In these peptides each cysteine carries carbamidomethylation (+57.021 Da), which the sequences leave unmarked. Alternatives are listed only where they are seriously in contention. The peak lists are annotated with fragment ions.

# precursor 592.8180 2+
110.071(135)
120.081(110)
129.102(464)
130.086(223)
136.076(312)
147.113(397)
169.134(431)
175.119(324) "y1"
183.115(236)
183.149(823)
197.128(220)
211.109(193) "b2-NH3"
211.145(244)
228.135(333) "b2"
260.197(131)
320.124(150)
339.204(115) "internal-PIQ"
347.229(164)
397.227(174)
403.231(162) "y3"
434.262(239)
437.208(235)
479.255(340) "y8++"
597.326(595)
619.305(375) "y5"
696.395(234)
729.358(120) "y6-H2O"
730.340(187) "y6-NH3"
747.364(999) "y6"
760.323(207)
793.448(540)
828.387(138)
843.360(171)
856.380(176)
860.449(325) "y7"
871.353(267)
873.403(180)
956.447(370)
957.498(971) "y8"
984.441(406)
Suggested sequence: LNPIQTDVER (prob. 99%)
Modifications: none
Molecular formula: C50H85N15O18
Share of listed intensity explained: 36%
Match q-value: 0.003
Protein match: Laminin subunit alpha-3 (LAMA3, Q16787)
Position in protein: 2306-2315
Organism: Homo sapiens
Precursor neutral mass: 1183.621 Da
Peptide ends: one end was not made by the enzyme
Residues the ladder does not order: L1-N2, T6-D7, V8-E9

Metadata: The sample material stems from Homo sapiens. Sample details: material: integrin adhesion complexes from keratinocytes; time: 72 h culture; extract: DTBP-crosslinked integrin adhesion complex isolation, in-gel trypsin digestion. The proteins underwent trypsin digestion. For these measurements the instrument was Q Exactive HF.